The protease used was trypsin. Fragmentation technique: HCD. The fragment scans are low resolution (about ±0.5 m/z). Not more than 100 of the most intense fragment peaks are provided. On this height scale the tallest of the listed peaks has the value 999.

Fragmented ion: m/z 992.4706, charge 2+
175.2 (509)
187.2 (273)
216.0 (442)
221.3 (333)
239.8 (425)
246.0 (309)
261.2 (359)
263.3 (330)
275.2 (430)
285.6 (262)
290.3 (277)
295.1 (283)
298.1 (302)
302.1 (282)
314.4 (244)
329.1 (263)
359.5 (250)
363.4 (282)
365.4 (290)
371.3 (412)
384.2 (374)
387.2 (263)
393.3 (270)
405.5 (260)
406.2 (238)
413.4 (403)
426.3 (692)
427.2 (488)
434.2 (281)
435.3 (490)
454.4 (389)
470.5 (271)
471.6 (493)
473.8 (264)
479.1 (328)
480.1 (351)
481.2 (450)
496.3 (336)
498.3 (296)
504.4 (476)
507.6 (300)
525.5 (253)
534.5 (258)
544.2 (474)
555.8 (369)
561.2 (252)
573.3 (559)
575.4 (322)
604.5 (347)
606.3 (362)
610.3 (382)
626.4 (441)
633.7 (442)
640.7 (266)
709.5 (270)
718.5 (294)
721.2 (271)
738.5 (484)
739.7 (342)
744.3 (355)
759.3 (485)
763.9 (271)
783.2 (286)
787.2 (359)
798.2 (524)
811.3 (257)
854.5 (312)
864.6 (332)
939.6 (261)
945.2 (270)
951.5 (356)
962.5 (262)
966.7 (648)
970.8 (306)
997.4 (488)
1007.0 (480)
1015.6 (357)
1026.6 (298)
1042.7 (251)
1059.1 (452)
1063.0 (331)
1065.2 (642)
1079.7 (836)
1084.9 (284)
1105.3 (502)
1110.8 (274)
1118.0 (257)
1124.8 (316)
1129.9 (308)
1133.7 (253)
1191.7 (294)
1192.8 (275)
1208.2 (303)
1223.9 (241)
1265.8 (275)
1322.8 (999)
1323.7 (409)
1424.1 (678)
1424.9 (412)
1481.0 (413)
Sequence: GM(ox)NELTGGELLDYATVER - 0.99
PTMs: oxidation on M2
Calculated mass: 1982.9255 Da
Precursor error: +0.6 ppm
Matched intensity: 23%
Backbone bonds with an ion: 9 of 17
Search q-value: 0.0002
Source protein: FAD-dependent oxidoreductase 2 FAD-binding domain-containing protein (DR_A0238, Q9RYS0)
Residues: 409-426
Order not shown by the fragments: G1-L5, G8-E9, L11-D12, T15-E17
Peak labels: 175.2 (y(1)), 187.2 (b(2)-H2O), 302.1 (b(3)-NH3), 504.4 (y(4)), 561.2 (b(5)), 575.4 (y(5)), 633.7 (y(11) 2+), 738.5 (y(6)), 966.7 (y(8)), 1079.7 (y(9)), 1191.7 (y(10)-NH3), 1192.8 (y(10)-NH3 M+1), 1265.8 (y(11)), 1322.8 (y(12)), 1323.7 (y(12) M+1), 1424.1 (y(13)), 1424.9 (y(13) M+1), 1481.0 (b(14))